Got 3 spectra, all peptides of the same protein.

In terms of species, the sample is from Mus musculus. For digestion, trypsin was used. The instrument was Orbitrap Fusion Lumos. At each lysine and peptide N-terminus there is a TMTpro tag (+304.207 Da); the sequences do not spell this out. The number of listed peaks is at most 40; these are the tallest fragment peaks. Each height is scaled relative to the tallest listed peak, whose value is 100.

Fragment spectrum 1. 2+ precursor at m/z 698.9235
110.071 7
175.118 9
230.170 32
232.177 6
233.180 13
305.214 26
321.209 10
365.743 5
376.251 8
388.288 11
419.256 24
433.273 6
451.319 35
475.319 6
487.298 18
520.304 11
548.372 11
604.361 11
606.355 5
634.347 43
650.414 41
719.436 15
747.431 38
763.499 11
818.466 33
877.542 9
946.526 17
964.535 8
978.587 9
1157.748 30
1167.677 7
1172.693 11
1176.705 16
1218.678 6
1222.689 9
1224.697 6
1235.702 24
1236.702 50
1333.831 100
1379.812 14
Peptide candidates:
- NTNIAQK, 0.99
Matched peaks:
whole tag: 305.214
b1: 419.256
y1: 451.319
b2: 520.304
a3: 606.355
b3: 634.347
y3: 650.414
a4: 719.436
b4: 747.431
y4: 763.499
b5: 818.466
y5: 877.542
b6: 946.526
y6: 978.587

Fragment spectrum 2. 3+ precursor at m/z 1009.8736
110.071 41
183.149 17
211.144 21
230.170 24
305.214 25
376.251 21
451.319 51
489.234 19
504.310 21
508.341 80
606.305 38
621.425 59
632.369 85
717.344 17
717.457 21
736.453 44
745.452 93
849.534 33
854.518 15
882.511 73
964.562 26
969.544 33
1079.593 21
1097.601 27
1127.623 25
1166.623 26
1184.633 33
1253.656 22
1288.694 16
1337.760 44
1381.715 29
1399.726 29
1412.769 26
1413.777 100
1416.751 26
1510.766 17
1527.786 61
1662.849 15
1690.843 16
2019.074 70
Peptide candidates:
- AQQIHSQSSQQYPLYDLDLGK, 0.99
Matched peaks:
imm H: 110.071
PL-CO internal: 183.149
PL internal: 211.144
whole tag: 305.214
b1: 376.251
y1: 451.319
PLYD internal: 489.234
b2: 504.310
y2: 508.341
y3: 621.425
b3: 632.369
PLYDLD internal: 717.344
a4: 717.457
y4: 736.453
b4: 745.452
y5: 849.534
a5: 854.518
b5: 882.511
y6: 964.562
b6: 969.544
b7-H2O: 1079.593
b7: 1097.601
y7: 1127.623
b8-H2O: 1166.623
b8: 1184.633
b9-H2O: 1253.656
y9: 1337.760
b10-H2O: 1381.715
b10: 1399.726
b11-NH3: 1510.766
b11: 1527.786
a12: 1662.849
b12: 1690.843

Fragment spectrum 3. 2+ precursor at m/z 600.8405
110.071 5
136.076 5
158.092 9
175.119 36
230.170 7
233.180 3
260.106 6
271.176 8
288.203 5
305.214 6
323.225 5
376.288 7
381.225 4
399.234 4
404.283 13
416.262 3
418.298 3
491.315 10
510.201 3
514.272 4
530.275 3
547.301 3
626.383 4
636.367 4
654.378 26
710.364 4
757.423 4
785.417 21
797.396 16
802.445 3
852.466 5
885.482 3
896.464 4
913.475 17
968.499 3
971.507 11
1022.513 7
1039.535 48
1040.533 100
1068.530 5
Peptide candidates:
- VSYMQLR, 0.99
Matched peaks:
imm Y: 136.076
y1-NH3: 158.092
y1: 175.119
MQ internal: 260.106
y2-NH3: 271.176
y2: 288.203
whole tag: 305.214
a1: 376.288
y3-NH3: 399.234
b1: 404.283
y3: 416.262
b2: 491.315
SYMQ internal: 510.201
y4-NH3: 530.275
y4: 547.301
a3: 626.383
b3-H2O: 636.367
b3: 654.378
y5: 710.364
a4: 757.423
b4: 785.417
y6: 797.396
a5: 885.482
b5: 913.475

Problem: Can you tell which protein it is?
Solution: Desmoplakin (Dsp, E9Q557).